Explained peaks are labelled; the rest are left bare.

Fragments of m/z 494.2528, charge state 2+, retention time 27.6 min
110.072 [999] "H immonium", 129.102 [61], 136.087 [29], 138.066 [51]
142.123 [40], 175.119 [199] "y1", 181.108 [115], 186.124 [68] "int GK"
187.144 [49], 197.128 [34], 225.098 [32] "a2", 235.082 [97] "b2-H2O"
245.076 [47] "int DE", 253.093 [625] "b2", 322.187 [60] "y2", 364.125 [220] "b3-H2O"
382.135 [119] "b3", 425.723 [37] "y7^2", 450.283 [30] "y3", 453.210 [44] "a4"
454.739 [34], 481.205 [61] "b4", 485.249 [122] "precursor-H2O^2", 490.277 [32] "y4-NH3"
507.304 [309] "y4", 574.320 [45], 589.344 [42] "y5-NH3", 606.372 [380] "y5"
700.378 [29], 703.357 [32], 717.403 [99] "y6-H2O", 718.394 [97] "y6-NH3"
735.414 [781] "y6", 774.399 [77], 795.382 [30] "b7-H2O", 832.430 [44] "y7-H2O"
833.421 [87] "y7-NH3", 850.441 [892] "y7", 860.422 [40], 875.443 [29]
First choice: HDEVGKFR (99%)
PTMs: none
Matched intensity: 89%
Bond coverage: 7 of 7
Protein's organism: Homo sapiens
Residues the ladder does not order: none
Likely co-fragmented peptide: LTAEIENAK (2+), giving y5 574.32, y6 703.36, y7 774.40, y8 875.44

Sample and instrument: Organism(s): Homo sapiens. The technique used to fragment the peptides was HCD.